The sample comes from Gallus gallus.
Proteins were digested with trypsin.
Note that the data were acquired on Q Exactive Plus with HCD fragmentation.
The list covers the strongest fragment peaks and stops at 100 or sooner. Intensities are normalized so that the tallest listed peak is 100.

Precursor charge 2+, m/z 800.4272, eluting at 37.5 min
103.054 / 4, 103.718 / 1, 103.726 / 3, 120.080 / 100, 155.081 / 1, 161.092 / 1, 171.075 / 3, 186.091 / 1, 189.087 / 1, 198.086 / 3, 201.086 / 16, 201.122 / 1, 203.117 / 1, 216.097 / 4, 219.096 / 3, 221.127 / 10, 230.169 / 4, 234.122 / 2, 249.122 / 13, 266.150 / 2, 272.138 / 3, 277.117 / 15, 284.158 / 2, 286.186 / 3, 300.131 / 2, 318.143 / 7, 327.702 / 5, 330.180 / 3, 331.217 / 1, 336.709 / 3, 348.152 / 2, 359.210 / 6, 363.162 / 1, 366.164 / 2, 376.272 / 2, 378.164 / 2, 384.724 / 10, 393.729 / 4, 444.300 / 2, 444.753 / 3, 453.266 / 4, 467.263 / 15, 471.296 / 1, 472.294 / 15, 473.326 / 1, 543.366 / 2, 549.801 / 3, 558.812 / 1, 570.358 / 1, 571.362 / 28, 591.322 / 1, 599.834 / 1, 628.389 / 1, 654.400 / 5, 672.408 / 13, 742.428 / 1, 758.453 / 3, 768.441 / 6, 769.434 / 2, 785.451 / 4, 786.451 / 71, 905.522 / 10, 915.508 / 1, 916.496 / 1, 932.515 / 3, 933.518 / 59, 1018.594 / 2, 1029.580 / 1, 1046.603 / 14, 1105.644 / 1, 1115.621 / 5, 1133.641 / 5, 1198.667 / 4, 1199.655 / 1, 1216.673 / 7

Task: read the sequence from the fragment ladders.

The precursor m/z of 800.4272 at charge 2+ translates to a neutral mass of 1598.840 Da.

The b ions, taken from the N-terminus, build up from a proton (1.007):
b1 359.210: +358.203 = E with the terminal +229.16
b2 472.294: +113.084 = L/I
b3 571.362: +99.068 = V
b4 672.408: +101.046 = T
b5 786.451: +114.043 = N
b6 933.518: +147.067 = F
b7 1046.603: +113.085 = L/I
b8 1133.641: +87.038 = S
What remains between the final b ion and the whole peptide (MH+, less water)? 448.20 = a stretch of undetermined residues

Combined: [TMT6plex]-ELVTNFLS<gap 448.20>. These steps give only the mass of each gap. L = Leu or Ile.

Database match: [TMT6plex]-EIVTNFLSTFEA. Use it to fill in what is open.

TFEA accounts for the 448.20 gap (calc. 448.196).
Peptide mass: 1598.839 Da (calculated).

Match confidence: 99%
Marked peaks:
219.096,y2 +EA
366.164,y3 +F
359.210,b1 +[TMT6plex]-E
472.294,b2 +I
571.362,b3 +V
672.408,b4 +T
786.451,b5 +N
933.518,b6 +F
1046.603,b7 +L
1133.641,b8 +S
201.086,y2-H2O
348.152,y3-H2O
654.400,b4-H2O
768.441,b5-H2O
915.508,b6-H2O
916.496,b6-NH3
1029.580,b7-NH3
1115.621,b8-H2O
1216.673,b9-H2O
331.217,a1
444.300,a2
543.366,a3
758.453,a5
905.522,a6
1105.644,a8
161.092,internal-ST-CO
171.075,internal-ST-H2O
189.087,internal-ST
198.086,internal-TN-H2O
201.122,internal-VT
216.097,internal-TN
221.127,internal-TF-CO
249.122,internal-TF
277.117,internal-FE
363.162,internal-TNF
378.164,internal-TFE
120.080,immonium F
230.169,cleaved tag